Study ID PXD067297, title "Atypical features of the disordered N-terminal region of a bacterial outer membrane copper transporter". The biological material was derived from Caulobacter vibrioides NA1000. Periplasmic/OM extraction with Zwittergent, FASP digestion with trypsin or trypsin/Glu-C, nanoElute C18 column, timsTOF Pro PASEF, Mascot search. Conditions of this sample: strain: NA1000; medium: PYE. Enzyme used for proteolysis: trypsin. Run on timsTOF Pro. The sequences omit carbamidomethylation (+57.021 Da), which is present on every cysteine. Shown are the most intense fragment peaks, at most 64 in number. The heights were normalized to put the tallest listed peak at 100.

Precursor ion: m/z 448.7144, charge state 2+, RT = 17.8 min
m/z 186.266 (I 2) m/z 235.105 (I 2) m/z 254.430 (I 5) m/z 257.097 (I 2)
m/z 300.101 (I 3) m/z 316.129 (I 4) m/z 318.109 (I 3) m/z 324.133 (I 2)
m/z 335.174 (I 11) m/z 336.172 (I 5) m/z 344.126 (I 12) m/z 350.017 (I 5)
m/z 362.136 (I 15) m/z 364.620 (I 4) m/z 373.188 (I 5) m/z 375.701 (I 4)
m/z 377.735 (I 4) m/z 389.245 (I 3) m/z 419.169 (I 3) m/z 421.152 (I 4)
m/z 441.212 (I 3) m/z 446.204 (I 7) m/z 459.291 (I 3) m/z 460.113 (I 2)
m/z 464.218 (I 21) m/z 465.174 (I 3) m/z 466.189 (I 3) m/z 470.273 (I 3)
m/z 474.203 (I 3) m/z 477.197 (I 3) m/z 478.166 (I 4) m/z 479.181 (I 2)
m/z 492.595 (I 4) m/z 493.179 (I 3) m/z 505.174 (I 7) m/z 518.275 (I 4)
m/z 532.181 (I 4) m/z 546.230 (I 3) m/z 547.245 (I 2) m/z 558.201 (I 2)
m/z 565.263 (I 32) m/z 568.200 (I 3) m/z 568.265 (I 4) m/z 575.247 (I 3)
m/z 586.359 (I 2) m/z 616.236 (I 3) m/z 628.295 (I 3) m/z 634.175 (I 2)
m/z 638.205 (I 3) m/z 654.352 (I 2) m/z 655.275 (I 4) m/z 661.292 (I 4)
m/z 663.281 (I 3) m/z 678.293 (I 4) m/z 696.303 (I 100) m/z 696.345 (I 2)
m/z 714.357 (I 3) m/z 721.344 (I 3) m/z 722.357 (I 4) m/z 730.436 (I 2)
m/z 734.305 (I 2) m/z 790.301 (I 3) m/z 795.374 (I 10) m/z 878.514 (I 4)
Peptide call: TVMTEMGK
Confidence: confident
Modified residues: none; Calculated mass: 895.4143 Da; Precursor error: -0.1 ppm; Bonds covered: 5 of 7; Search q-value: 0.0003; Protein: Cell division protein FtsZ (ftsZ, B8H080); Protein's organism: Caulobacter vibrioides; Observed mass: 895.414 Da
Peak annotations: 300.101 [internal-EMG-H2O]; 318.109 [internal-EMG]; 335.174 [y3]; 344.126 [internal-MTE-H2O]; 362.136 [internal-MTE]; 446.204 [y4-H2O]; 464.218 [y4]; 493.179 [internal-MTEM]; 565.263 [y5]; 678.293 [y6-H2O]; 696.303 [y6]; 795.374 [y7]